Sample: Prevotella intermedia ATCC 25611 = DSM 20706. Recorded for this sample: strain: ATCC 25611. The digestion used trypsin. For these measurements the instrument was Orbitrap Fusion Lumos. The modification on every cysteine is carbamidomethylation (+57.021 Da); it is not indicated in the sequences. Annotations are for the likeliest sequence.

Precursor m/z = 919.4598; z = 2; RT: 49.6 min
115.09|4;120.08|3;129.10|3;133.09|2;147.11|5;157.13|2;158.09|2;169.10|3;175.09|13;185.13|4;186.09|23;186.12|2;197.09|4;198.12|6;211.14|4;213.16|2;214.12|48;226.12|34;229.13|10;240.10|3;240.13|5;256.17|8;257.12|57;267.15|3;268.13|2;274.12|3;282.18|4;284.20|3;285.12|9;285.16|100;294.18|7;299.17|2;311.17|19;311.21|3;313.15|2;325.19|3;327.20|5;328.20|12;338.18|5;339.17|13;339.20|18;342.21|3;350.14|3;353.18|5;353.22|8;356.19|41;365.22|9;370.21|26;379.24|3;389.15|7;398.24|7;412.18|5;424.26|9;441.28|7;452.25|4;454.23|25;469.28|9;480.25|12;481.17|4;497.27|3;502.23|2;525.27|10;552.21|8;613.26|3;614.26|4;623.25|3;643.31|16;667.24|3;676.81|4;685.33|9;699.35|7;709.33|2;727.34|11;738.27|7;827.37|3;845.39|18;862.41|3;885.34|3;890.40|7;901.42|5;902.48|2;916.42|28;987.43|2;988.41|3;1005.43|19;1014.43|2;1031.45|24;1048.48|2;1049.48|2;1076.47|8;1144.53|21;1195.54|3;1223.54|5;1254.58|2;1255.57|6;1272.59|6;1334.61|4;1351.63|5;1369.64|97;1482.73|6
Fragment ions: 120.08 = immonium F, 129.10 = y(1)-H2O, 147.11 = y(1), 157.13 = AL-CO internal, 158.09 = NA-CO internal, 185.13 = AL internal, 186.09 = NA internal, 186.12 = a(2), 197.09 = b(2)-NH3, 198.12 = PQ-CO internal, 211.14 = LP internal, 214.12 = b(2), 226.12 = PQ internal, 256.17 = AAL internal, 257.12 = NAA internal, 267.15 = b(3)-H2O, 268.13 = b(3)-NH3, 274.12 = AW[+15.9949] internal, 282.18 = ALP internal, 285.16 = b(3), 294.18 = y(2), 328.20 = a(4), 338.18 = b(4)-H2O, 339.17 = b(4)-NH3, 339.20 = LPQ internal, 350.14 = YDA internal, 353.22 = AALP internal, 356.19 = b(4), 365.22 = y(3), 370.21 = NAAL internal, 389.15 = DAW[+15.9949] internal, 441.28 = a(5), 452.25 = b(5)-NH3, 454.23 = PQID internal, 469.28 = b(5), 480.25 = y(4), 481.17 = W[+15.9949]YD internal, 502.23 = IDAW[+15.9949] internal, 525.27 = PQIDA internal, 552.21 = DAW[+15.9949]Y internal, 643.31 = y(5), 676.81 = y(11)-NH3^2, 685.33 = y(11)^2, 727.34 = PQIDAW[+15.9949] internal, 827.37 = y(6)-H2O, 845.39 = y(6), 916.42 = y(7), 1014.43 = y(8)-NH3, 1031.45 = y(8), 1144.53 = y(9), 1254.58 = y(10)-H2O, 1255.57 = y(10)-NH3, 1272.59 = y(10), 1351.63 = y(11)-H2O, 1369.64 = y(11), 1482.73 = y(12)
Leading candidate: VNAALPQIDAW[+15.9949]YDAFK [0.90]
Mods: oxidation on W11 | Molecular formula: C86H124N20O25 | Calculated mass: 1836.9046 Da | Explained intensity: 79% | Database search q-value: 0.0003 | Residues the ladder does not order: V1-N2